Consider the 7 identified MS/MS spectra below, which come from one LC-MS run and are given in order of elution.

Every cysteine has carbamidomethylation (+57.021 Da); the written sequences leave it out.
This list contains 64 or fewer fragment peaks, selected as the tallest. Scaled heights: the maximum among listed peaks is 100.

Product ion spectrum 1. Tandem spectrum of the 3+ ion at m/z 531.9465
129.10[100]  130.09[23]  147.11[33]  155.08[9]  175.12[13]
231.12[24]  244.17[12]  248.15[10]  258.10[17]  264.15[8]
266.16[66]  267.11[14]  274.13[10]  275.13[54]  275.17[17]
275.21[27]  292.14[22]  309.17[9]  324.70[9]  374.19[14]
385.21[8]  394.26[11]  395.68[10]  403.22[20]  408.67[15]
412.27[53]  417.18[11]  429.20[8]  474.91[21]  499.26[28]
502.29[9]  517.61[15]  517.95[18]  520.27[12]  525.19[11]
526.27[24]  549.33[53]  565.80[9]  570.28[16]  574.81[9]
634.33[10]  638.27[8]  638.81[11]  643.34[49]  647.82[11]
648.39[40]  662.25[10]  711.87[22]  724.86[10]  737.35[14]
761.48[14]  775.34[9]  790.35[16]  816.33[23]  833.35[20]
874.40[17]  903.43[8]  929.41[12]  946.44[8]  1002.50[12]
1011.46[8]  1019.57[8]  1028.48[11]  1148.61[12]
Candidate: (carb)-KHHEEEIVHHKK
Confidence in the match: firm
Theoretical neutral mass: 1592.8172 Da | Explained intensity: 72%
Annotation:
129.10[100] [y(1)-H2O]  130.09[23] [y(1)-NH3]  147.11[33] [y(1)]  155.08[9] [unassigned]  175.12[13] [unassigned]
231.12[24] [unassigned]  244.17[12] [unassigned]  248.15[10] [unassigned]  258.10[17] [unassigned]  264.15[8] [unassigned]
266.16[66] [int. HK]  267.11[14] [int. HE]  274.13[10] [unassigned]  275.13[54] [int. HH]  275.17[17] [y(4)^2+]
275.21[27] [y(2)]  292.14[22] [b(2)-NH3]  309.17[9] [b(2)]  324.70[9] [y(5)^2+]  374.19[14] [int. VHH]
385.21[8] [unassigned]  394.26[11] [y(3)-H2O]  395.68[10] [unassigned]  403.22[20] [int. HHK]  408.67[15] [b(6)-NH3^2+]
412.27[53] [y(3)]  417.18[11] [b(6)^2+]  429.20[8] [b(3)-NH3]  474.91[21] [y(11)^3+]  499.26[28] [unassigned]
502.29[9] [int. VHHK]  517.61[15] [unassigned]  517.95[18] [unassigned]  520.27[12] [unassigned]  525.19[11] [int. HEEE]
526.27[24] [precursor-NH3^3+]  549.33[53] [y(4)]  565.80[9] [y(9)-H2O^2+]  570.28[16] [unassigned]  574.81[9] [y(9)^2+]
634.33[10] [y(10)-H2O^2+]  638.27[8] [unassigned]  638.81[11] [unassigned]  643.34[49] [y(10)^2+]  647.82[11] [unassigned]
648.39[40] [y(5)]  662.25[10] [unassigned]  711.87[22] [y(11)^2+]  724.86[10] [unassigned]  737.35[14] [unassigned]
761.48[14] [y(6)]  775.34[9] [unassigned]  790.35[16] [unassigned]  816.33[23] [b(6)-NH3]  833.35[20] [b(6)]
874.40[17] [unassigned]  903.43[8] [unassigned]  929.41[12] [b(7)-NH3]  946.44[8] [b(7)]  1002.50[12] [unassigned]
1011.46[8] [unassigned]  1019.57[8] [y(8)]  1028.48[11] [b(8)-NH3]  1148.61[12] [y(9)]

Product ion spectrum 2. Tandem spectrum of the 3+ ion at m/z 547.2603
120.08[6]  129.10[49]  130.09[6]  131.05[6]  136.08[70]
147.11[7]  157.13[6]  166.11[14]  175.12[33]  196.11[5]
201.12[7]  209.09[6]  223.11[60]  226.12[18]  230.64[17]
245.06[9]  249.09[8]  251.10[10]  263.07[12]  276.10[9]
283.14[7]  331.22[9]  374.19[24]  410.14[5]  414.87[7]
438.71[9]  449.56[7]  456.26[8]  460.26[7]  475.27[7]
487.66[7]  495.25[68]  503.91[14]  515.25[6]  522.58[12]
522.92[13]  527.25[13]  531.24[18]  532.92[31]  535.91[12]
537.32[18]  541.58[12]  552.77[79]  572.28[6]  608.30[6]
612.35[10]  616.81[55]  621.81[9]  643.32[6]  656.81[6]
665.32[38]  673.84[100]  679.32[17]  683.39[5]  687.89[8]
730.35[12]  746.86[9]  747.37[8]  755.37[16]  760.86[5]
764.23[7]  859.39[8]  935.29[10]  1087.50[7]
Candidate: (carb)-SYNKDLESAEERR
Confidence in the match: firm
Theoretical neutral mass: 1638.7598 Da | Explained intensity: 59%
Annotation:
120.08[6] [unassigned]  129.10[49] [unassigned]  130.09[6] [unassigned]  131.05[6] [b(1)]  136.08[70] [immonium Y]
147.11[7] [unassigned]  157.13[6] [unassigned]  166.11[14] [y(2)^2+]  175.12[33] [y(1)]  196.11[5] [unassigned]
201.12[7] [unassigned]  209.09[6] [unassigned]  223.11[60] [unassigned]  226.12[18] [unassigned]  230.64[17] [y(3)^2+]
245.06[9] [unassigned]  249.09[8] [unassigned]  251.10[10] [unassigned]  263.07[12] [unassigned]  276.10[9] [b(2)-H2O]
283.14[7] [unassigned]  331.22[9] [y(2)]  374.19[24] [y(6)^2+]  410.14[5] [unassigned]  414.87[7] [unassigned]
438.71[9] [y(7)^2+]  449.56[7] [y(11)^3+]  456.26[8] [unassigned]  460.26[7] [y(3)]  475.27[7] [unassigned]
487.66[7] [unassigned]  495.25[68] [y(8)^2+]  503.91[14] [y(12)^3+]  515.25[6] [unassigned]  522.58[12] [unassigned]
522.92[13] [unassigned]  527.25[13] [unassigned]  531.24[18] [unassigned]  532.92[31] [unassigned]  535.91[12] [unassigned]
537.32[18] [unassigned]  541.58[12] [precursor-NH3^3+]  552.77[79] [y(9)^2+]  572.28[6] [y(4)-NH3]  608.30[6] [y(10)-NH3^2+]
612.35[10] [unassigned]  616.81[55] [y(10)^2+]  621.81[9] [unassigned]  643.32[6] [y(5)-NH3]  656.81[6] [unassigned]
665.32[38] [y(11)-NH3^2+]  673.84[100] [y(11)^2+]  679.32[17] [unassigned]  683.39[5] [unassigned]  687.89[8] [unassigned]
730.35[12] [y(6)-NH3]  746.86[9] [y(12)-NH3^2+]  747.37[8] [y(6)]  755.37[16] [y(12)^2+]  760.86[5] [unassigned]
764.23[7] [unassigned]  859.39[8] [y(7)-NH3]  935.29[10] [unassigned]  1087.50[7] [y(9)-NH3]

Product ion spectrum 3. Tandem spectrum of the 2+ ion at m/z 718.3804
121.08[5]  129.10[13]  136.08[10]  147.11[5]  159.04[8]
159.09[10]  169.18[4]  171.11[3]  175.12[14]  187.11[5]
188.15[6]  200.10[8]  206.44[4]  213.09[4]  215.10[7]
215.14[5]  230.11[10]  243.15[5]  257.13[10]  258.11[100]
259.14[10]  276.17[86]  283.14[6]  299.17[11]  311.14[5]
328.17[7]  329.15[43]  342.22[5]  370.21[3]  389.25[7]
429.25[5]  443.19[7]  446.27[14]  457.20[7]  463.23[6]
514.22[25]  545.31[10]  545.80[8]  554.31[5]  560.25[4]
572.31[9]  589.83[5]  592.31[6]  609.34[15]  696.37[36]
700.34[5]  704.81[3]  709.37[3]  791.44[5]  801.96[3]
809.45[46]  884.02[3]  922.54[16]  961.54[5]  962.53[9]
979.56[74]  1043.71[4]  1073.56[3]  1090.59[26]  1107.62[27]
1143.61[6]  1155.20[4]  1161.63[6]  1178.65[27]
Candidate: (carb)-DVAQGILSYGNKK
Confidence in the match: firm
Theoretical neutral mass: 1434.7467 Da | Explained intensity: 73%
Annotation:
121.08[5] [unassigned]  129.10[13] [y(1)-H2O]  136.08[10] [immonium Y]  147.11[5] [y(1)]  159.04[8] [b(1)]
159.09[10] [unassigned]  169.18[4] [unassigned]  171.11[3] [int. VA]  175.12[14] [unassigned]  187.11[5] [unassigned]
188.15[6] [unassigned]  200.10[8] [int. AQ]  206.44[4] [unassigned]  213.09[4] [unassigned]  215.10[7] [unassigned]
215.14[5] [unassigned]  230.11[10] [a(2)]  243.15[5] [int. NK]  257.13[10] [int. AQG]  258.11[100] [b(2)]
259.14[10] [unassigned]  276.17[86] [unassigned]  283.14[6] [unassigned]  299.17[11] [int. VAQ]  311.14[5] [b(3)-H2O]
328.17[7] [unassigned]  329.15[43] [b(3)]  342.22[5] [unassigned]  370.21[3] [int. AQGI]  389.25[7] [y(3)]
429.25[5] [y(4)-NH3]  443.19[7] [unassigned]  446.27[14] [y(4)]  457.20[7] [b(4)]  463.23[6] [int. YGNK]
514.22[25] [b(5)]  545.31[10] [y(10)-H2O^2+]  545.80[8] [y(10)-NH3^2+]  554.31[5] [y(10)^2+]  560.25[4] [unassigned]
572.31[9] [unassigned]  589.83[5] [y(11)^2+]  592.31[6] [y(5)-NH3]  609.34[15] [y(5)]  696.37[36] [y(6)]
700.34[5] [unassigned]  704.81[3] [unassigned]  709.37[3] [precursor-H2O^2+]  791.44[5] [y(7)-H2O]  801.96[3] [unassigned]
809.45[46] [y(7)]  884.02[3] [unassigned]  922.54[16] [y(8)]  961.54[5] [y(9)-H2O]  962.53[9] [y(9)-NH3]
979.56[74] [y(9)]  1043.71[4] [unassigned]  1073.56[3] [unassigned]  1090.59[26] [y(10)-NH3]  1107.62[27] [y(10)]
1143.61[6] [unassigned]  1155.20[4] [unassigned]  1161.63[6] [y(11)-NH3]  1178.65[27] [y(11)]

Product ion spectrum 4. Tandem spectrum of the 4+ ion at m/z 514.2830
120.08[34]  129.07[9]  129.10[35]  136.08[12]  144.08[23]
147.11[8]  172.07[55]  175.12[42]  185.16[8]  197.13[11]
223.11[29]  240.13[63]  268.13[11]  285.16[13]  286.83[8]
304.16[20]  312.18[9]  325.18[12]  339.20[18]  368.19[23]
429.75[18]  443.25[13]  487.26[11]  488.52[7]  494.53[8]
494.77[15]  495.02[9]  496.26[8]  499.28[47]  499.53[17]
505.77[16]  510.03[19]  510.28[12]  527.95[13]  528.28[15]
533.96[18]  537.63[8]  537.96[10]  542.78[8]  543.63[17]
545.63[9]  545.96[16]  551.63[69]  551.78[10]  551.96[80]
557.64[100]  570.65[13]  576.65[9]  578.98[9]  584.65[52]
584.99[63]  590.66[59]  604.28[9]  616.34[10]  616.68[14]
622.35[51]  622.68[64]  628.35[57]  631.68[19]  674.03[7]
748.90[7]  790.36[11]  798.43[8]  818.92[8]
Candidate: (carb)-QLVALLRDEDRLREER
Confidence in the match: firm
Theoretical neutral mass: 2053.1028 Da | Explained intensity: 36%
Annotation:
120.08[34] [unassigned]  129.07[9] [unassigned]  129.10[35] [unassigned]  136.08[12] [unassigned]  144.08[23] [a(1)]
147.11[8] [unassigned]  172.07[55] [b(1)]  175.12[42] [y(1)]  185.16[8] [unassigned]  197.13[11] [unassigned]
223.11[29] [unassigned]  240.13[63] [unassigned]  268.13[11] [b(2)-NH3]  285.16[13] [b(2)]  286.83[8] [y(6)^3+]
304.16[20] [y(2)]  312.18[9] [unassigned]  325.18[12] [y(7)^3+]  339.20[18] [unassigned]  368.19[23] [y(8)^3+]
429.75[18] [y(6)^2+]  443.25[13] [y(14)^4+]  487.26[11] [y(7)^2+]  488.52[7] [unassigned]  494.53[8] [unassigned]
494.77[15] [unassigned]  495.02[9] [unassigned]  496.26[8] [y(11)^3+]  499.28[47] [unassigned]  499.53[17] [unassigned]
505.77[16] [unassigned]  510.03[19] [precursor-NH3^4+]  510.28[12] [precursor-NH3^4+ iso1]  527.95[13] [unassigned]  528.28[15] [unassigned]
533.96[18] [y(12)^3+]  537.63[8] [unassigned]  537.96[10] [unassigned]  542.78[8] [y(8)-H2O^2+]  543.63[17] [unassigned]
545.63[9] [unassigned]  545.96[16] [unassigned]  551.63[69] [unassigned]  551.78[10] [y(8)^2+]  551.96[80] [unassigned]
557.64[100] [y(13)^3+]  570.65[13] [unassigned]  576.65[9] [unassigned]  578.98[9] [unassigned]  584.65[52] [unassigned]
584.99[63] [unassigned]  590.66[59] [y(14)^3+]  604.28[9] [unassigned]  616.34[10] [unassigned]  616.68[14] [unassigned]
622.35[51] [unassigned]  622.68[64] [unassigned]  628.35[57] [y(15)^3+]  631.68[19] [unassigned]  674.03[7] [unassigned]
748.90[7] [unassigned]  790.36[11] [unassigned]  798.43[8] [unassigned]  818.92[8] [unassigned]

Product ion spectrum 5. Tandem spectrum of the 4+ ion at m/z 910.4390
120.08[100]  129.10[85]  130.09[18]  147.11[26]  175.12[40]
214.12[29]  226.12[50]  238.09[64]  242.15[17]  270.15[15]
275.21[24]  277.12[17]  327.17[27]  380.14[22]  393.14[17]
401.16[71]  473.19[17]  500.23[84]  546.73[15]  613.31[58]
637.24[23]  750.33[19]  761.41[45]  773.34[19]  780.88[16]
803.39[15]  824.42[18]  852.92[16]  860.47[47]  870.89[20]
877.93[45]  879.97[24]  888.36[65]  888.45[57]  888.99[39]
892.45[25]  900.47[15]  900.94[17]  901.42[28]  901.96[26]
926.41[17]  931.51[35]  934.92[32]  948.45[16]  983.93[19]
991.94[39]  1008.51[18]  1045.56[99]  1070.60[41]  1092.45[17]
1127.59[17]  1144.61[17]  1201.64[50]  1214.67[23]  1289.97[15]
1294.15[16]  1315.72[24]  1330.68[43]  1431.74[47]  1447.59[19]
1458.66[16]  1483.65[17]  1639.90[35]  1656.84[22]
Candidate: (carb)-GHYVLCDFGSATNKFQNPQTEGVNAVEDEIKK
Confidence in the match: firm
Theoretical neutral mass: 3637.7107 Da | Explained intensity: 63%
Annotation:
120.08[100] [immonium F]  129.10[85] [y(1)-H2O]  130.09[18] [y(1)-NH3]  147.11[26] [y(1)]  175.12[40] [unassigned]
214.12[29] [int. VN]  226.12[50] [int. PQ]  238.09[64] [b(2)]  242.15[17] [unassigned]  270.15[15] [unassigned]
275.21[24] [y(2)]  277.12[17] [unassigned]  327.17[27] [int. PQT]  380.14[22] [unassigned]  393.14[17] [unassigned]
401.16[71] [b(3)]  473.19[17] [int. VEDE]  500.23[84] [b(4)]  546.73[15] [b(9)^2+]  613.31[58] [b(5)]
637.24[23] [unassigned]  750.33[19] [unassigned]  761.41[45] [y(6)]  773.34[19] [b(6)]  780.88[16] [unassigned]
803.39[15] [unassigned]  824.42[18] [unassigned]  852.92[16] [unassigned]  860.47[47] [y(7)]  870.89[20] [b(15)^2+]
877.93[45] [unassigned]  879.97[24] [unassigned]  888.36[65] [b(7)]  888.45[57] [unassigned]  888.99[39] [unassigned]
892.45[25] [unassigned]  900.47[15] [unassigned]  900.94[17] [unassigned]  901.42[28] [unassigned]  901.96[26] [unassigned]
926.41[17] [b(16)-NH3^2+]  931.51[35] [y(8)]  934.92[32] [b(16)^2+]  948.45[16] [unassigned]  983.93[19] [unassigned]
991.94[39] [b(17)^2+]  1008.51[18] [unassigned]  1045.56[99] [y(9)]  1070.60[41] [unassigned]  1092.45[17] [b(9)]
1127.59[17] [y(10)-NH3]  1144.61[17] [y(10)]  1201.64[50] [y(11)]  1214.67[23] [unassigned]  1289.97[15] [unassigned]
1294.15[16] [y(24)-NH3^2+]  1315.72[24] [unassigned]  1330.68[43] [y(12)]  1431.74[47] [y(13)]  1447.59[19] [unassigned]
1458.66[16] [unassigned]  1483.65[17] [unassigned]  1639.90[35] [unassigned]  1656.84[22] [y(15)]

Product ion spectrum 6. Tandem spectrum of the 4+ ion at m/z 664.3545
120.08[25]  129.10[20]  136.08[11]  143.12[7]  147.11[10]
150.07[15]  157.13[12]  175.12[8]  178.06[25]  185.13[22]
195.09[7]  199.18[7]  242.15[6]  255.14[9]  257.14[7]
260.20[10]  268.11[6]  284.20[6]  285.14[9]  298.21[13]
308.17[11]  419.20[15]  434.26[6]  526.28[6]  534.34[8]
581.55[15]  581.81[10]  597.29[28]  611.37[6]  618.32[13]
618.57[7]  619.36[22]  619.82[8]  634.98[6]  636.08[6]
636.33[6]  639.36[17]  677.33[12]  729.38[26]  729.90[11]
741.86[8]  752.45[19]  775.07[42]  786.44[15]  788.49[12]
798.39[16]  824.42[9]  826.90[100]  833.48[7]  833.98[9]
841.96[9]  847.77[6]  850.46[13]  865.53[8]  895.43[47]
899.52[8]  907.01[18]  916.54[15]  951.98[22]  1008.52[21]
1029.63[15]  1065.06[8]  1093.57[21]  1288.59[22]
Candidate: LAFHGILLHGLEDRNYADSFLPR
Confidence in the match: firm
Theoretical neutral mass: 2653.3765 Da | Explained intensity: 67%
Annotation:
120.08[25] [immonium F]  129.10[20] [unassigned]  136.08[11] [immonium Y]  143.12[7] [unassigned]  147.11[10] [unassigned]
150.07[15] [unassigned]  157.13[12] [a(2)]  175.12[8] [y(1)]  178.06[25] [unassigned]  185.13[22] [b(2)]
195.09[7] [int. HG]  199.18[7] [unassigned]  242.15[6] [unassigned]  255.14[9] [y(2)-NH3]  257.14[7] [int. FH-CO]
260.20[10] [unassigned]  268.11[6] [unassigned]  284.20[6] [int. GIL]  285.14[9] [int. FH]  298.21[13] [unassigned]
308.17[11] [int. HGI]  419.20[15] [unassigned]  434.26[6] [unassigned]  526.28[6] [b(5)]  534.34[8] [unassigned]
581.55[15] [y(20)^4+]  581.81[10] [y(20)^4+ iso1]  597.29[28] [y(15)^3+]  611.37[6] [a(6)]  618.32[13] [y(21)^4+]
618.57[7] [y(21)^4+ iso1]  619.36[22] [y(5)]  619.82[8] [y(10)^2+]  634.98[6] [y(16)^3+]  636.08[6] [y(22)^4+]
636.33[6] [y(22)^4+ iso1]  639.36[17] [b(6)]  677.33[12] [y(11)^2+]  729.38[26] [y(19)^3+]  729.90[11] [unassigned]
741.86[8] [y(12)^2+]  752.45[19] [b(7)]  775.07[42] [y(20)^3+]  786.44[15] [unassigned]  788.49[12] [unassigned]
798.39[16] [y(13)^2+]  824.42[9] [unassigned]  826.90[100] [y(14)^2+]  833.48[7] [unassigned]  833.98[9] [unassigned]
841.96[9] [unassigned]  847.77[6] [y(22)^3+]  850.46[13] [unassigned]  865.53[8] [b(8)]  895.43[47] [y(15)^2+]
899.52[8] [unassigned]  907.01[18] [unassigned]  916.54[15] [unassigned]  951.98[22] [y(16)^2+]  1008.52[21] [y(17)^2+]
1029.63[15] [unassigned]  1065.06[8] [y(18)^2+]  1093.57[21] [y(19)^2+]  1288.59[22] [unassigned]

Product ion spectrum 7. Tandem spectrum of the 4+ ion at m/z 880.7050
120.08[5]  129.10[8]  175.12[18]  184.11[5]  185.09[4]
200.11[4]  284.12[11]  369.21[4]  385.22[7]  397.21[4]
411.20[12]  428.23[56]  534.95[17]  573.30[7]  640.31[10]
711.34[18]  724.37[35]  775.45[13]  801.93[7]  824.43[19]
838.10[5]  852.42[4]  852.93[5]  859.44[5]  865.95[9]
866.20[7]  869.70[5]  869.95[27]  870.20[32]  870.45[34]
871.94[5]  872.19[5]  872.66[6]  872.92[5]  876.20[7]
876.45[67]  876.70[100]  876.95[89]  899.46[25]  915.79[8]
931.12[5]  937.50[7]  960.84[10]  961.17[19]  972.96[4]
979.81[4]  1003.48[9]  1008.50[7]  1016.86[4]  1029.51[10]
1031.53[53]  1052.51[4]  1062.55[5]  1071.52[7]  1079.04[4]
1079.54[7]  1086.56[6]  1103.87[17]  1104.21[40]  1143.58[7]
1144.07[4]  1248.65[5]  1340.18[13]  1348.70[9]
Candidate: (carb)-RLDPDAIPSPIQVIEDDRNNRGTEPFVTGVR
Confidence in the match: good
Theoretical neutral mass: 3518.7866 Da | Explained intensity: 67%
Annotation:
120.08[5] [immonium F]  129.10[8] [unassigned]  175.12[18] [y(1)]  184.11[5] [unassigned]  185.09[4] [int. PS]
200.11[4] [b(1)]  284.12[11] [int. PDA]  369.21[4] [int. AIPS]  385.22[7] [unassigned]  397.21[4] [int. PDAI]
411.20[12] [b(3)-NH3]  428.23[56] [b(3)]  534.95[17] [y(14)^3+]  573.30[7] [y(15)^3+]  640.31[10] [b(5)]
711.34[18] [b(6)]  724.37[35] [unassigned]  775.45[13] [y(7)]  801.93[7] [y(14)^2+]  824.43[19] [b(7)]
838.10[5] [y(22)^3+]  852.42[4] [unassigned]  852.93[5] [unassigned]  859.44[5] [y(15)^2+]  865.95[9] [unassigned]
866.20[7] [unassigned]  869.70[5] [unassigned]  869.95[27] [unassigned]  870.20[32] [unassigned]  870.45[34] [unassigned]
871.94[5] [unassigned]  872.19[5] [unassigned]  872.66[6] [unassigned]  872.92[5] [unassigned]  876.20[7] [precursor-H2O^4+]
876.45[67] [precursor-NH3^4+]  876.70[100] [precursor-NH3^4+ iso1]  876.95[89] [precursor-NH3^4+ iso2]  899.46[25] [y(24)^3+]  915.79[8] [b(24)^3+]
931.12[5] [unassigned]  937.50[7] [unassigned]  960.84[10] [y(26)^3+]  961.17[19] [y(26)^3+ iso1]  972.96[4] [y(17)-NH3^2+]
979.81[4] [unassigned]  1003.48[9] [unassigned]  1008.50[7] [b(9)]  1016.86[4] [unassigned]  1029.51[10] [y(18)-NH3^2+]
1031.53[53] [y(28)^3+]  1052.51[4] [unassigned]  1062.55[5] [y(10)]  1071.52[7] [unassigned]  1079.04[4] [y(19)-NH3^2+]
1079.54[7] [y(19)-NH3^2+ iso1]  1086.56[6] [unassigned]  1103.87[17] [unassigned]  1104.21[40] [unassigned]  1143.58[7] [unassigned]
1144.07[4] [unassigned]  1248.65[5] [unassigned]  1340.18[13] [y(24)-NH3^2+]  1348.70[9] [y(24)^2+]

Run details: The sample under study is from Homo sapiens. Sample details: clinical group: histologically normal; time: adult; material: natural killer cells; extract: basic reversed-phase peptide fractionation; method: basic reversed-phase fractionation, LTQ Orbitrap Elite; fraction: 04. Enzyme used for proteolysis: trypsin. The data were collected using HCD fragmentation.